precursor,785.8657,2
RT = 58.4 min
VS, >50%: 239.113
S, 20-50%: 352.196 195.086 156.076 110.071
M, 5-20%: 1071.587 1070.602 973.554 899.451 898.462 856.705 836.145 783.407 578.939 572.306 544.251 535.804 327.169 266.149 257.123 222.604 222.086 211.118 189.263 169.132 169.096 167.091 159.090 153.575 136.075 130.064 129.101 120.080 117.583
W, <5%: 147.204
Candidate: THIGQEVDFTWTH, 80%
Peak assignments:
m/z 110.071: H immonium
m/z 120.080: F immonium
m/z 156.076: y1
m/z 159.090: W immonium
m/z 211.118: a2
m/z 239.113: b2
m/z 257.123: y2
m/z 352.196: b3
m/z 544.251: y4

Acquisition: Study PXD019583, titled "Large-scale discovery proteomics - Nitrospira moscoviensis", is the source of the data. Organism: Nitrospira moscoviensis. Sample details: run type: fraction series; strain: M-1; genome: NZ_CP011801.1; material: cells; medium: NOB mineral salts medium with nitrite; setting: membrane bioreactor, steady state; extract: soluble protein fraction, high pH reversed-phase fractionated; fraction: high pH fraction 8. Digestion protease: trypsin. Spectra from Q Exactive.